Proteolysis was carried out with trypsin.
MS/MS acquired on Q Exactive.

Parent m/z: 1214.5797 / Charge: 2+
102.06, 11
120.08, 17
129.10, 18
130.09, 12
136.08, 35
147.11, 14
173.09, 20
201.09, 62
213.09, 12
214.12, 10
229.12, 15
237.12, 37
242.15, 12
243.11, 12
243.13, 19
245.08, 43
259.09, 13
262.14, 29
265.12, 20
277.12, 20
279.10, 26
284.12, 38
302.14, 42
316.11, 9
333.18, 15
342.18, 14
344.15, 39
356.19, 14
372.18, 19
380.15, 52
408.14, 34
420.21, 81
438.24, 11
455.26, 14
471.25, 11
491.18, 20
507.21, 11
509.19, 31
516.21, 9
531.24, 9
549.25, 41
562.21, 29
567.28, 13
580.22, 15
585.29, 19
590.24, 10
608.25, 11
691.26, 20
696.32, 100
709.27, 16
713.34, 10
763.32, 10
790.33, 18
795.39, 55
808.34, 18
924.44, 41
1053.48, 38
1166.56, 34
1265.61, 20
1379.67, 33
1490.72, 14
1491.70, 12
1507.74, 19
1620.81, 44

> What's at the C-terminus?
It is lysine (K).

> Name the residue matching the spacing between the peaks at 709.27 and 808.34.
Peak-to-peak difference 99.07; matches valine (V), residue mass 99.07.

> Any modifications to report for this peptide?
Modifications to report: none.

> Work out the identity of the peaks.
696.32 y6, 420.21 y4, 201.09 b2, 795.39 y7, 380.15 internal TYD, 1620.81 y14, 245.08 internal DE, 302.14 b3, 924.44 y8, 549.25 y5, 344.15 internal DEV, 1053.48 y9, 284.12 b3-H2O, 237.12 internal TY-CO, 136.08 immonium Y, 408.14 internal YDE, 1166.56 y10, 1379.67 y12, 509.19 internal ETYD, 262.14 y2, 562.21 b5-H2O, 279.10 internal YD, 691.26 b6-H2O, 173.09 a2, 277.12 internal FE, 265.12 internal TY, 1507.74 y13, 372.18 internal LEE, 243.13 internal LE, 790.33 b7-H2O, 808.34 b7, 129.10 y1-H2O, 120.08 immonium F, 709.27 b6, 333.18 y3, 580.22 b5, 229.12 internal EV, 147.11 y1, 455.26 internal VIQN, 342.18 internal QNV, 259.09 internal EE, 130.09 y1-NH3, 243.11 internal QN, 242.15 internal IQ, 507.21 internal YDEV, 102.06 immonium E, 471.25 internal VLEE, 214.12 internal NV, 531.24 y5-H2O

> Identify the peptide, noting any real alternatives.
AETYDEVIQNVLEEVFESADK
Confidence: high
Not ruled out: none

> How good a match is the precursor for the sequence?
The error is +4.9 ppm relative to the theoretical m/z of 1214.5737.